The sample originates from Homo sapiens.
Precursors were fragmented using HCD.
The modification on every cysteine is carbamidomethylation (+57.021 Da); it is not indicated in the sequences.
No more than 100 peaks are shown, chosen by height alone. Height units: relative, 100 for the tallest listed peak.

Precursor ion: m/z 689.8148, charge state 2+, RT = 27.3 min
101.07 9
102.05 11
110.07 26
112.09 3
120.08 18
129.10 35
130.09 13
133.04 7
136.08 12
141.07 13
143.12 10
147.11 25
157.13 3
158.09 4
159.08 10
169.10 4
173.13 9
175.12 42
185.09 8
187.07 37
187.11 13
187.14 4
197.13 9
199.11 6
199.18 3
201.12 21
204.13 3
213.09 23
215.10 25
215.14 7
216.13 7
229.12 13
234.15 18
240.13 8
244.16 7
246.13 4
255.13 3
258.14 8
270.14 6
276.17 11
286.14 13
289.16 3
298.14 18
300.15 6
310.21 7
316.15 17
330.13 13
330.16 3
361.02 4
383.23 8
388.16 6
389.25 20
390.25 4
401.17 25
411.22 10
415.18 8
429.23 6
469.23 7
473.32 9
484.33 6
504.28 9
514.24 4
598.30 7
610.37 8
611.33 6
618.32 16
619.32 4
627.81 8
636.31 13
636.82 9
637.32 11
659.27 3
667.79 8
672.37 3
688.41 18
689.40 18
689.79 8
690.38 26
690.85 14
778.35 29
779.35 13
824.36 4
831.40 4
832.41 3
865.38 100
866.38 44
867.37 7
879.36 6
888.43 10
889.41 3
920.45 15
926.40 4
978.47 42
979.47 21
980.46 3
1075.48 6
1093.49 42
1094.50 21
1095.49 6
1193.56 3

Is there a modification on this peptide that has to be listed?
No, none.

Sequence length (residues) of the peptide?
Peptide length = 12 residues.

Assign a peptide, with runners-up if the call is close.
ADVDLSCNDLTR (99%)

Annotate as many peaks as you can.
112.09: R-NH3 immonium; 133.04: C(cam) immonium; 158.09: y1-NH3; 159.08: a2; 175.12: y1; 187.07: b2; 258.14: a3; 276.17: y2; 286.14: b3; 298.14: internal DLS-H2O; 316.15: internal DLS; 330.13: internal DVD; 330.16: internal DLT; 389.25: y3; 390.25: y3 isotope; 401.17: b4; 504.28: y4; 514.24: b5; 618.32: y5; 619.32: y5 isotope; 778.35: y6; 865.38: y7; 866.38: y7 isotope; 978.47: y8; 979.47: y8 isotope; 1075.48: y9-H2O; 1093.49: y9; 1094.50: y9 isotope; 1095.49: y9 2nd isotope